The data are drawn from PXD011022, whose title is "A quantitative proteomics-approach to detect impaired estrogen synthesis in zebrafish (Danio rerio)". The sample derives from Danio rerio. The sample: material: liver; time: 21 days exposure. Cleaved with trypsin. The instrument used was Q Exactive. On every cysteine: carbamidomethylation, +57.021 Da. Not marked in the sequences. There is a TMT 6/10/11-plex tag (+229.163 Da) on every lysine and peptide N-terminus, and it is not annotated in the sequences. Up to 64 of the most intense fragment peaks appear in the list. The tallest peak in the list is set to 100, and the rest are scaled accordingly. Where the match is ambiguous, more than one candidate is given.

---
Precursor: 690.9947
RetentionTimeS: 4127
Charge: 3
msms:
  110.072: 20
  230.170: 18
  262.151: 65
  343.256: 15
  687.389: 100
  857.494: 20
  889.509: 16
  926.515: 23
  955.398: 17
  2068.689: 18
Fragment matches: 687.389 -> b4 | 262.151 -> y2 | 857.494 -> b6 | 230.170 -> cleaved tag | 955.398 -> y9 | 343.256 -> b1
Peptide candidates: {"ITENIGCVMSGMTADSR": "90%"}
Modifications: only the fixed ones
Chemical formula: C80[13C]4H144N23[15N]O30S3
Calculated mass: 2069.9747 Da
Precursor mass error: -6.0 ppm
Matched intensity: 75%
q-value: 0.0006
Order not shown by the fragments: T2-N4, I5-G6, C7-V8, M9-D15, S16-R17